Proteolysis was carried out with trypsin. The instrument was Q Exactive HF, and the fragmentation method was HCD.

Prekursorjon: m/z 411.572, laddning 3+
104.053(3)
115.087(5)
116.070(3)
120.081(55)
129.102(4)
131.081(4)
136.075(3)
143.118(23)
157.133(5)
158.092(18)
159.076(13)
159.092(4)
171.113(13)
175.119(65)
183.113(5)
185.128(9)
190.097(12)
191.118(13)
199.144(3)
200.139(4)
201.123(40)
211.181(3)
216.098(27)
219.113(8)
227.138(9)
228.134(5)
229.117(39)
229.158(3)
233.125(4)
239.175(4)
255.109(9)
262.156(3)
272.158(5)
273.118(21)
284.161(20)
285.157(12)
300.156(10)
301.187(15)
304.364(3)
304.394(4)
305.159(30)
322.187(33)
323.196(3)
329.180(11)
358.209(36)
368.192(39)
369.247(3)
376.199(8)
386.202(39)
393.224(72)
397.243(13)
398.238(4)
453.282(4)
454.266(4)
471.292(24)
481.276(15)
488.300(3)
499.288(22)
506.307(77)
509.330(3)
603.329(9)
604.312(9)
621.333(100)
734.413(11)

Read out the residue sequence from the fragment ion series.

At charge 3+, a precursor m/z of 411.572 gives a neutral mass of 1231.694 Da.

The y series is read from the C-terminus and starts from water plus a proton (19.018):
y1 175.119: +156.101 = R
y2 322.187: +147.068 = F
y3 393.224: +71.037 = A
y4 506.307: +113.083 = L/I
y5 621.333: +115.026 = D
y6 734.413: +113.080 = L/I
Delta (MH+ - last y): 498.29 = a gap, not read here

Reading the b ions from the N-terminus, with a proton (1.007) as the start:
b2 159.076: +158.069 = a gap that could be A + S, or G + T
b3 216.098: +57.022 = G
b4 329.180: +113.082 = L/I
b5 386.202: +57.022 = G
b6 499.288: +113.086 = L/I

The steps fix (158.069 Da)GLGLLDLAFR, where a mass stands for residues that they leave open. L = Leu or Ile.

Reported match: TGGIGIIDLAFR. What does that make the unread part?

TG accounts for the 158.069 gap (calc. 158.069).
The whole peptide comes to 1231.692 Da, against 1231.694 measured.

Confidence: 99%
Identified fragments:
- 120.08: imm. F
- 131.08: a2
- 143.12: GI-CO internal
- 157.13: LA-CO internal
- 158.09: y1-NH3
- 159.08: b2
- 171.11: GI internal
- 175.12: y1
- 185.13: LA internal
- 191.12: AF-CO internal
- 201.12: ID-CO internal
- 216.10: b3
- 219.11: AF internal
- 228.13: GGI internal
- 229.12: ID internal
- 285.16: GGIG internal
- 300.16: DLA internal
- 301.19: a4
- 305.16: y2-NH3
- 322.19: y2
- 329.18: b4
- 358.21: a5
- 368.19: b5-H2O
- 376.20: y3-NH3
- 386.20: b5
- 393.22: y3
- 471.29: a6
- 481.28: b6-H2O
- 488.30: y4-H2O
- 499.29: b6
- 506.31: y4
- 603.33: y5-H2O
- 604.31: y5-NH3
- 621.33: y5
- 734.41: y6